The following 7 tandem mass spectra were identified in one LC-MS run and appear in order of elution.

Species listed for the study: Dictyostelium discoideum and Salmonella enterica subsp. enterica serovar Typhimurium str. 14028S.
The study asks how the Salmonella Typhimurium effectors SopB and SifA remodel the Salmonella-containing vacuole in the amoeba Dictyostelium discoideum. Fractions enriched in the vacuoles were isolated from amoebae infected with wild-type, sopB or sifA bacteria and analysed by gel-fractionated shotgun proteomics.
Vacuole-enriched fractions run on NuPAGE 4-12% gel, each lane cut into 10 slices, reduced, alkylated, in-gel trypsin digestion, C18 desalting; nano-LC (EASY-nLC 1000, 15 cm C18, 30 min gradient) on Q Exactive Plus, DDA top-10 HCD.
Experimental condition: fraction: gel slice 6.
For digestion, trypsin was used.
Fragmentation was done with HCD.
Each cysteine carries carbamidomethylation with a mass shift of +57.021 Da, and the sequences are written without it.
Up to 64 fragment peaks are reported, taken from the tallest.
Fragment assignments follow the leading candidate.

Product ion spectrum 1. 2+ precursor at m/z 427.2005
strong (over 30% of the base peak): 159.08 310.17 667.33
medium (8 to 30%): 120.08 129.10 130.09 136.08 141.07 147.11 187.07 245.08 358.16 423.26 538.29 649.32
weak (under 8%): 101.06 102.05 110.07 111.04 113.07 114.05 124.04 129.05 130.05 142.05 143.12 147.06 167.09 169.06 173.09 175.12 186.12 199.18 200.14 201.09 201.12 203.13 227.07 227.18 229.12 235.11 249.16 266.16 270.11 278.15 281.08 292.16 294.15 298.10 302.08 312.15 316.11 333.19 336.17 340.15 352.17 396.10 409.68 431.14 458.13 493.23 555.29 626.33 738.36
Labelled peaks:
a2 159.08
y2 310.17
y5 667.33
y1 147.11
b2 187.07
imm. Y 136.08
y4 538.29
y1-H2O 129.10
y1-NH3 130.09
y5-H2O 649.32
y3 423.26
internal EDL 358.16
internal ED 245.08
imm. E 102.05
internal AE-CO 173.09
y2-H2O 292.16
y6 738.36
b3 316.11
internal DL 229.12
internal EDL-H2O 340.15
b2-H2O 169.06
internal DL-CO 201.12
internal AE 201.09
internal ED-H2O 227.07
b4 431.14
b3-H2O 298.10
Peptide candidates:
#1 DAEDLYK	firm
Error: -0.1 ppm
Matched intensity: 77%
Source protein: Annexin A7 (nxnA, P24639)
Location: 320-326

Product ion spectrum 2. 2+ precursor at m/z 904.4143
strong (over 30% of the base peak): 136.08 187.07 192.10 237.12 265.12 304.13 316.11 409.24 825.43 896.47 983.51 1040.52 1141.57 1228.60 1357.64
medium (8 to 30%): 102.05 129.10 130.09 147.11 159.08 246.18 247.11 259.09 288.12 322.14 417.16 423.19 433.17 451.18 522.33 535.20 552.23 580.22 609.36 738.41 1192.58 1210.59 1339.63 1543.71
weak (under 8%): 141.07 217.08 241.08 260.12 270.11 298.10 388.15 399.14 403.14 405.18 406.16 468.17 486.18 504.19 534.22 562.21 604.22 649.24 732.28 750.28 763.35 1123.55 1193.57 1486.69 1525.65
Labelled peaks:
y10 1040.52
y12 1228.60
a2 237.12
imm. Y 136.08
y11 1141.57
b2 265.12
internal GE 187.07
y3 409.24
y7 825.43
internal GEE 316.11
y13 1357.64
y8 896.47
b3-H2O 304.13
y9 983.51
y5 609.36
y1 147.11
y15 1543.71
internal TGE 288.12
internal TGEE 417.16
y2 246.18
b4 451.18
internal TG 159.08
b2-H2O 247.11
a4 423.19
internal EE 259.09
b5 580.22
b3 322.14
y6 738.41
b4-H2O 433.17
y1-NH3 130.09
y4 522.33
y1-H2O 129.10
y13-H2O 1339.63
imm. E 102.05
y12-H2O 1210.59
a5 552.23
y15-H2O++ 763.35
internal TGE-H2O 270.11
y14 1486.69
internal EE-H2O 241.08
internal TG-H2O 141.07
y11-H2O 1123.55
b6-H2O 649.24
internal GEE-H2O 298.10
internal GEES 403.14
internal ES 217.08
Peptide candidates:
#1 YTGEESTGSASESLYVK	firm
Error: -1.1 ppm
Matched intensity: 89%
Source protein: Fructose-bisphosphate aldolase (fba, Q86A67)
Location: 337-353

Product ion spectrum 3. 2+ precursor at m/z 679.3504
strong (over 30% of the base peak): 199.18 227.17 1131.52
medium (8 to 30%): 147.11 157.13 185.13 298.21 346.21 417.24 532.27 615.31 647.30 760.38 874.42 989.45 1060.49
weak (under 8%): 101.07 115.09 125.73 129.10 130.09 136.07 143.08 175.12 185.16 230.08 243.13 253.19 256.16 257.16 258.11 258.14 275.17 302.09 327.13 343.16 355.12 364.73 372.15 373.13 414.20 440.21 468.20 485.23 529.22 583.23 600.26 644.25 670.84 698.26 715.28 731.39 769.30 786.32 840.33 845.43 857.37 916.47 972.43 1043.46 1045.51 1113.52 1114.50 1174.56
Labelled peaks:
a2 199.18
y11 1131.52
b2 227.17
y6 647.30
y10 1060.49
y9 989.45
b3 298.21
y4 417.24
y8 874.42
internal IA-CO 157.13
y5 532.27
internal IA 185.13
y3 346.21
y7 760.38
y1 147.11
y1-H2O 129.10
y2-NH3 258.14
y2 275.17
internal AA 143.08
internal AA-CO 115.09
y1-NH3 130.09
internal AAD 258.11
y2-H2O 257.16
y11-NH3 1114.50
internal IAA 256.16
internal AADN 372.15
y11-H2O 1113.52
internal DN 230.08
y9-NH3 972.43
internal DDA 302.09
internal DDAA 373.13
internal DNL 343.16
imm. Q 101.07
internal ADNL 414.20
y10-NH3 1043.46
Peptide candidates:
#1 LIAADNLDDAAQK	firm
Error: -1.7 ppm
Matched intensity: 84%
Source protein: Succinate--CoA ligase [ADP-forming] subunit beta, mitochondrial (scsC, Q55AI5)
Location: 409-421

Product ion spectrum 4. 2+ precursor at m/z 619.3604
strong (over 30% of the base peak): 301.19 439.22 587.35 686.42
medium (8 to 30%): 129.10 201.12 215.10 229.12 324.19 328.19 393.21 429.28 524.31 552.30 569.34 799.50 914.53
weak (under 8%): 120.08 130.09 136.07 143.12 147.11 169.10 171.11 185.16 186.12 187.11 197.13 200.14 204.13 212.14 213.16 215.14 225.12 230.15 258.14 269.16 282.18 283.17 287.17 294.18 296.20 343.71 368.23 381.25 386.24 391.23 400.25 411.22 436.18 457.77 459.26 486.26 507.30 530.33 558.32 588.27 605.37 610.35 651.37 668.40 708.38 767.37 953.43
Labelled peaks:
b4 439.22
y6 587.35
y3 301.19
y7 686.42
y1-H2O 129.10
internal VD 215.10
b3 324.19
b5 552.30
y9 914.53
internal DL-CO 201.12
a5 524.31
y8 799.50
y6-H2O 569.34
y4 429.28
internal DL 229.12
internal LVD 328.19
a3 296.20
y1 147.11
y3-H2O 283.17
y2 204.13
internal LV-CO 185.16
y9++ 457.77
internal TK 230.15
a4 411.22
y7-H2O 668.40
a2 197.13
y5 530.33
internal TK-H2O 212.14
internal GTK 287.17
y10++ 507.30
internal GTK-H2O 269.16
y8++ 400.25
y7++ 343.71
y1-NH3 130.09
b2 225.12
internal VGTK 386.24
internal LV 213.16
b6 651.37
y2-NH3 187.11
y2-H2O 186.12
p-H2O++ 610.35
internal VGT 258.14
y6++ 294.18
b7 708.38
Peptide candidates:
#1 (pyro)-QLVDLVGTKPGK	firm
Error: -1.2 ppm
Matched intensity: 90%
Source protein: V-type proton ATPase subunit C (vatC, P54648)
Location: 77-88

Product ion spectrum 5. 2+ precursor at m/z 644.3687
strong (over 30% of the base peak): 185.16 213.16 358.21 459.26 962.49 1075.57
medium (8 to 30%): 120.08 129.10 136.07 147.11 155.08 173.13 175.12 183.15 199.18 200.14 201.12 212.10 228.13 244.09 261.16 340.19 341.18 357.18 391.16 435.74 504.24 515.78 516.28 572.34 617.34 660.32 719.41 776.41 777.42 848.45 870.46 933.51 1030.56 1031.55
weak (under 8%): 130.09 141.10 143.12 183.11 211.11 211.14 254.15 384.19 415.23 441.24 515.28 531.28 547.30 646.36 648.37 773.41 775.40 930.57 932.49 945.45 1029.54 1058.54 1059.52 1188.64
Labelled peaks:
a2 185.16
y3 358.21
b2 213.16
y4 459.26
y8 962.49
y9 1075.57
internal LN 228.13
internal LN-CO 200.14
y6 719.41
y1-H2O 129.10
y7 848.45
imm. F 120.08
y2 261.16
internal LNE 357.18
internal PN 212.10
y1 147.11
internal NEF 391.16
internal NE 244.09
y5 572.34
internal LNEF 504.24
y3-NH3 341.18
y4-H2O 441.24
y1-NH3 130.09
y9-NH3 1058.54
Peptide candidates:
#1 VLLNEFITPNK	firm
Error: -0.5 ppm
Matched intensity: 63%
Source protein: SH3 domain-containing protein (DDB_G0274805, C7FZZ0)
Location: 93-103

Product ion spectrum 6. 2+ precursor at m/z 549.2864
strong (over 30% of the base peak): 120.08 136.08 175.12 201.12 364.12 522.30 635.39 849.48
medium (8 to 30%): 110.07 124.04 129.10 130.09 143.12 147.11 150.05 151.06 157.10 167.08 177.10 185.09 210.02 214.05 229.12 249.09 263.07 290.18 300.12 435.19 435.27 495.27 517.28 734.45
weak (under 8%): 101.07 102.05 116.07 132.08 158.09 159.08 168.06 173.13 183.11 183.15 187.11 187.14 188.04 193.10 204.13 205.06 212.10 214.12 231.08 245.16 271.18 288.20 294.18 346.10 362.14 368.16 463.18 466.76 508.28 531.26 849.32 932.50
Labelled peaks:
y7 849.48
y5 635.39
y4 522.30
imm. F 120.08
internal IS 201.12
b3 364.12
y1 175.12
y6 734.45
b2 249.09
b2-CH4SO 185.09
p-CH4SO++ 517.28
internal M(ox)D 263.07
y3 435.27
b3-CH4SO 300.12
a4 435.19
y2-NH3 271.18
internal IS-CO 173.13
b4 463.18
b2-H2O 231.08
y2 288.20
y1-NH3 158.09
internal IS-H2O 183.11
internal M(ox)DV 362.14
b3-H2O 346.10
Peptide candidates:
#1 TM(ox)DVISFLR	firm
Error: -0.4 ppm
Matched intensity: 57%
Source protein: Probable tyrosine--tRNA ligase, mitochondrial (mtyrS, Q54WD9)
Location: 175-183

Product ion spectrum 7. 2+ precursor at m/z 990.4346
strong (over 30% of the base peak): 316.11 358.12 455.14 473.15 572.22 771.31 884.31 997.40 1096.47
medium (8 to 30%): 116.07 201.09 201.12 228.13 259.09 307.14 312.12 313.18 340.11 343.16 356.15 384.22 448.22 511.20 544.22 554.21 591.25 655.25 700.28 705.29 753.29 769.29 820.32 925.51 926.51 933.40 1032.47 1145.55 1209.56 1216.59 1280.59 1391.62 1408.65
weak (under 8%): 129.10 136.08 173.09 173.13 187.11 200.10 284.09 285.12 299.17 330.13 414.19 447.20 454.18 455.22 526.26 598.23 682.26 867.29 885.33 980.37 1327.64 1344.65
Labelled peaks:
b7 771.31
b4 473.15
b5 572.22
y9 997.40
b4-H2O 455.14
y10 1096.47
b3 358.12
b3-H2O 340.11
y9-CH4SO 933.40
y7 769.29
y11 1209.56
y10-CH4SO 1032.47
y8-CH4SO 820.32
y12 1280.59
y6 655.25
y7-CH4SO 705.29
y11-CH4SO 1145.55
y12-CH4SO 1216.59
a5 544.22
y2 307.14
y4 511.20
b6 700.28
y13 1408.65
a2 201.09
b7-H2O 753.29
internal QAL 313.18
b5-H2O 554.21
y13-NH3 1391.62
y6-CH4SO 591.25
internal VQ 228.13
internal DVQ 343.16
y13-CH4SO 1344.65
b6-H2O 682.26
y9-NH3 980.37
internal VQA 299.17
y4-CH4SO 447.20
y8-NH3 867.29
internal QA 200.10
y5 598.23
a3 330.13
y3 454.18
internal DVQA 414.19
y1-H2O 129.10
Peptide candidates:
#1 (ac)-EGEDVQALVIDNGSGM(ox)CK	firm
Error: -3.3 ppm
Matched intensity: 75%
Source protein: Actin-10 (act10, Q54GX7)
Location: 2-19